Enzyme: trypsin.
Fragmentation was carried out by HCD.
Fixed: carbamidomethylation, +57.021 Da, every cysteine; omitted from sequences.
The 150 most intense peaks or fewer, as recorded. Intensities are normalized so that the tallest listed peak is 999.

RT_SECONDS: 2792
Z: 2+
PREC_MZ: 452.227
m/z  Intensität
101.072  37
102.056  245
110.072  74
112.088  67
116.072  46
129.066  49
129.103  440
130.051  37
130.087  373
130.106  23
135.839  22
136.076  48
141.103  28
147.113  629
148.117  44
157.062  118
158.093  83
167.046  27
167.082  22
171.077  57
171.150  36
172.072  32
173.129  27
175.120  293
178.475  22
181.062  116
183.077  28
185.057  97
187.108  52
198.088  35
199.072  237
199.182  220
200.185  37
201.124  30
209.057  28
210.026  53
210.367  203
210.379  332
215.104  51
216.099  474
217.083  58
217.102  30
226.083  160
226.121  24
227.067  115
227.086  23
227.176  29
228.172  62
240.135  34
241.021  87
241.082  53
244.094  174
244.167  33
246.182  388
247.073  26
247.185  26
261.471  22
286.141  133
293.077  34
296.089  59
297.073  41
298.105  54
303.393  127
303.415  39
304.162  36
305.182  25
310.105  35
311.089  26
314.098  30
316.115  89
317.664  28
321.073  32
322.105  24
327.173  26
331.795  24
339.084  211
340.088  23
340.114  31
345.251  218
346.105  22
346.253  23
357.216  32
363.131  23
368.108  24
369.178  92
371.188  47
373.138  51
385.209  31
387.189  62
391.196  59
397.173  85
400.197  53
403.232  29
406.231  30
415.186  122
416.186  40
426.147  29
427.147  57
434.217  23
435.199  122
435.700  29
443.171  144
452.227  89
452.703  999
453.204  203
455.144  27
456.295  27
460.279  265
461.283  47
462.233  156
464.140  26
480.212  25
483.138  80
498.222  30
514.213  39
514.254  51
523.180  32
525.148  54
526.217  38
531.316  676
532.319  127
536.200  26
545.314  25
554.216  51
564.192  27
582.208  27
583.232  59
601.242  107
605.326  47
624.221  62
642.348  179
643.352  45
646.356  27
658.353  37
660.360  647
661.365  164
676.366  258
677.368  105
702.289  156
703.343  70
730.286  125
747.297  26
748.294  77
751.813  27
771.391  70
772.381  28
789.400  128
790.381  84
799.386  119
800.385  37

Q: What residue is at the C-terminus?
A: That is lysine (K).

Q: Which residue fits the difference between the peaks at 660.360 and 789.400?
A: Measured gap 129.040 versus residue mass 129.043: a match to glutamate (E).

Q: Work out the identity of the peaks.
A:
  147.113 y1 +K
  246.182 y2 +V
  345.251 y3 +V
  460.279 y4 +D
  531.316 y5 +A
  660.360 y6 +E
  789.400 y7 +E
  244.094 b2 +NE
  373.138 b3 +E
  129.103 y1-H2O
  130.087 y1-NH3
  228.172 y2-H2O
  642.348 y6-H2O
  771.391 y7-H2O
  772.381 y7-NH3
  226.083 b2-H2O
  227.067 b2-NH3
  427.147 b4-NH3
  216.099 a2
  452.227 precursor²⁺
  286.141 internal-ADV
  298.105 internal-EAD-H2O
  316.115 internal-EAD
  385.209 internal-ADVV
  415.186 internal-EADV
  102.056 imm. E
  130.106 y1-H2O isotope
  148.117 y1 isotope
  217.102 a2 isotope
  227.086 b2-H2O isotope
  247.185 y2 isotope
  346.253 y3 isotope
  416.186 internal-EADV isotope
  461.283 y4 isotope
  532.319 y5 isotope
  643.352 y6-H2O isotope
  661.365 y6 isotope

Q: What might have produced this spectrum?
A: NEEADVVK, near certain

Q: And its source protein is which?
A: Larval cuticle protein 9 (Lcp9, P82384), residues 17 to 24.

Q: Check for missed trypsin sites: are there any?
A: Missed cleavages: none.

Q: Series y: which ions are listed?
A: y1, y2, y3, y4, y5, y6 and y7.